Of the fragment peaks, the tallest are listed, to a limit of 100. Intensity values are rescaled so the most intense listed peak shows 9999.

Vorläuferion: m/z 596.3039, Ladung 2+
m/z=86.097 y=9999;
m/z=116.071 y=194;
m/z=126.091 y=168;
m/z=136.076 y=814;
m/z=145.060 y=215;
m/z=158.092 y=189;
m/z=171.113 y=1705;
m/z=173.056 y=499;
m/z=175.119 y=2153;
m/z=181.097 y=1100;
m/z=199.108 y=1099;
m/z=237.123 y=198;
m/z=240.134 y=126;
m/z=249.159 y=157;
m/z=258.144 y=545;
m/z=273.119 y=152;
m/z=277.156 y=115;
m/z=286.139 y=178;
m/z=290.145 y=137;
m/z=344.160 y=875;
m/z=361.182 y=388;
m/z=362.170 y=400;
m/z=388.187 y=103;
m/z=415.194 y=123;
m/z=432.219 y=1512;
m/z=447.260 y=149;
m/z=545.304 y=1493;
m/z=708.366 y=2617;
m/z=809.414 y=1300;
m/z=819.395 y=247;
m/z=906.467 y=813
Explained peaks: 175.119 (y1) | 290.145 (y2) | 361.182 (y3) | 432.219 (y4) | 545.304 (y5) | 708.366 (y6) | 809.414 (y7) | 906.467 (y8) | 173.056 (b2) | 286.139 (b3) | 158.092 (y1-NH3) | 273.119 (y2-NH3) | 344.160 (y3-NH3) | 415.194 (y4-NH3) | 145.060 (a2) | 258.144 (a3) | 171.113 (internal GI) | 181.097 (internal PT-H2O) | 199.108 (internal PT) | 249.159 (internal YL-CO) | 277.156 (internal YL) | 362.170 (internal PTY) | 86.097 (Imm-L/I) | 136.076 (Imm-Y)
Suggested sequence: DGIPTYLAADR [0.99]
Modifications: none
Precursor error: +0.1 ppm
Explained intensity: 96%
Cleavages seen: 9 of 10
Protein's organism: Priestia megaterium
Neutral mass: 1190.593 Da
Residues whose order the peaks leave open: D1-G2

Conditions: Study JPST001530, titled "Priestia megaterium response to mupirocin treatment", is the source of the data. Source species: Priestia megaterium NBRC 15308 = ATCC 14581. Conditions of this sample: strain: NBRC 15308 (ATCC 14581). The peptides result from digestion with trypsin. MS used: Q Exactive.